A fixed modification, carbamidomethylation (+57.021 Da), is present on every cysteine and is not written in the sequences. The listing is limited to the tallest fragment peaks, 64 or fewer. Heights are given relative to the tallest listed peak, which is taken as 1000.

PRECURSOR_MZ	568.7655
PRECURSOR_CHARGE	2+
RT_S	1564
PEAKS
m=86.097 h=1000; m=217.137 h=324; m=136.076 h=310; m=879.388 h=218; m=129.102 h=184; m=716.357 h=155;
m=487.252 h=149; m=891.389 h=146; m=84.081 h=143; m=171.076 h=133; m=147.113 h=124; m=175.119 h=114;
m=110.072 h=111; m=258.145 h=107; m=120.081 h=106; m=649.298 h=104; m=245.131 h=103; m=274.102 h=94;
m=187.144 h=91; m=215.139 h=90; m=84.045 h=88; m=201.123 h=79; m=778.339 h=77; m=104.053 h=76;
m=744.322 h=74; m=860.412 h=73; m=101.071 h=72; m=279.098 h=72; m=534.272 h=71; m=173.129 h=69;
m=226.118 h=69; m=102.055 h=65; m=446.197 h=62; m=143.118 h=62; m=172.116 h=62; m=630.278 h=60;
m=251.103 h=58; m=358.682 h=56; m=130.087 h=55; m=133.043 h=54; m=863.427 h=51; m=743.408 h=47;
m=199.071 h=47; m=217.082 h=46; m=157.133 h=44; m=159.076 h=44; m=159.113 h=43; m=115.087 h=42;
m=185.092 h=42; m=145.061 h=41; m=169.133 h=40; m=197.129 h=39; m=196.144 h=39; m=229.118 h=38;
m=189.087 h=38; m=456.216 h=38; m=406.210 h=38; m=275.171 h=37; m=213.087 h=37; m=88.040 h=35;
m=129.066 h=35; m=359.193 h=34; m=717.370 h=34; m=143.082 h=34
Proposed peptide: SGITEDGAMQK
Estimated probability: 0.99
Formula: C45H77N13O19S
Mass error: -1.3 ppm
Intensity explained: 42%
Source protein: Ankyrin repeat protein 1 (GL50803_0023235, A8BBX9)
Taxon: Giardia intestinalis
Precursor neutral mass: 1135.516 Da
Order taken from the database: S1-G2, G7-A8
Fragment ions: 86.097 immonium L/I, 879.388 y8, 129.102 y1-H2O, 84.081 immonium K-NH3, 147.113 y1, 258.145 b3, 649.298 y6, 84.045 immonium E-H2O, 778.339 y7, 104.053 immonium M, 101.071 immonium Q, 534.272 y5, 102.055 immonium E, 130.087 y1-NH3, 145.061 b2, 406.210 y3, 275.171 y2, 88.040 immonium D, 359.193 b4

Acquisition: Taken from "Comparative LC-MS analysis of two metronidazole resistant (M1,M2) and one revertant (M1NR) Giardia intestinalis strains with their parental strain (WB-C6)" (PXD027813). Organism(s): Giardia lamblia ATCC 50803. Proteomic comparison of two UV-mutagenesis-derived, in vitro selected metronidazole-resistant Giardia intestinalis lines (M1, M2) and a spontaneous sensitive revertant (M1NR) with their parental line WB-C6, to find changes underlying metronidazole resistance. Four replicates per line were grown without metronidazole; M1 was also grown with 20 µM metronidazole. Sample details: material: trophozoite cells; medium: TYI-S-33; strain: WB-C6; genotype: parental, metronidazole sensitive. Protease for the digest: trypsin. Instrument: Q Exactive Plus; fragmentation: HCD.